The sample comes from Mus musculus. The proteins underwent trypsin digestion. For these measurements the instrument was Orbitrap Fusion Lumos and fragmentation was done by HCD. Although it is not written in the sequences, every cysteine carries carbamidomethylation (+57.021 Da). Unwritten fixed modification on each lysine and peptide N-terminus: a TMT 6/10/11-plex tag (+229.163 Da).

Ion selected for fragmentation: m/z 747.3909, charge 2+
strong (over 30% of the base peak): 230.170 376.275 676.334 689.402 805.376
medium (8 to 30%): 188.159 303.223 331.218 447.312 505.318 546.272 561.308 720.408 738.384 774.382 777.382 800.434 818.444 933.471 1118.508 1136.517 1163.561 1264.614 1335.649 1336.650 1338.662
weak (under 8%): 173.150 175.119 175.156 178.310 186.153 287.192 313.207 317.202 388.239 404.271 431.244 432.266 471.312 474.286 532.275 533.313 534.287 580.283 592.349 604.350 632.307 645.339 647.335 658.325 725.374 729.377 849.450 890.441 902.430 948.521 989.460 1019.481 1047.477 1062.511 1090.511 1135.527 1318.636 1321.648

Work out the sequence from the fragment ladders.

The 2+ precursor at m/z 747.3909 corresponds to a neutral mass of 1492.767 Da.

The y ladder begins at 19.018 (water plus a proton) and is read from the C-terminus:
y1 376.275: +357.257 = K(+229.16)
y2 505.318: +129.043 = E
y3 592.349: +87.031 = S
y4 689.402: +97.053 = P
y5 818.444: +129.042 = E
y6 933.471: +115.027 = D
y7 1062.511: +129.040 = E
y8 1163.561: +101.050 = T
The last y ion falls 330.21 short of MH+, which corresponds to T with the terminal +229.16

Series: b; read from: N-terminus; start: a proton (1.007):
b1 331.218: +330.211 = T with the terminal +229.16
b2 432.266: +101.048 = T
b3 561.308: +129.042 = E
b4 676.334: +115.026 = D
b5 805.376: +129.042 = E
b6 902.430: +97.054 = P
b7 989.460: +87.030 = S
b8 1118.508: +129.048 = E
From the final b ion to the full peptide (MH+, water subtracted): 357.26 = K(+229.16)

Spectrum assigned to TTEDEPSEK (calc. 1492.766 Da).

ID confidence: 99%
Fragment annotation: {"230.17": "whole tag", "303.22": "a1", "331.22": "b1", "376.28": "y1", "404.27": "a2", "432.27": "b2", "505.32": "y2", "533.31": "a3", "561.31": "b3", "592.35": "y3", "658.33": "b4-H2O", "676.33": "b4", "689.40": "y4", "738.38": "p-H2O^2+", "777.38": "a5", "800.43": "y5-H2O", "805.38": "b5", "818.44": "y5", "902.43": "b6", "933.47": "y6", "989.46": "b7", "1062.51": "y7", "1090.51": "a8", "1118.51": "b8", "1163.56": "y8"}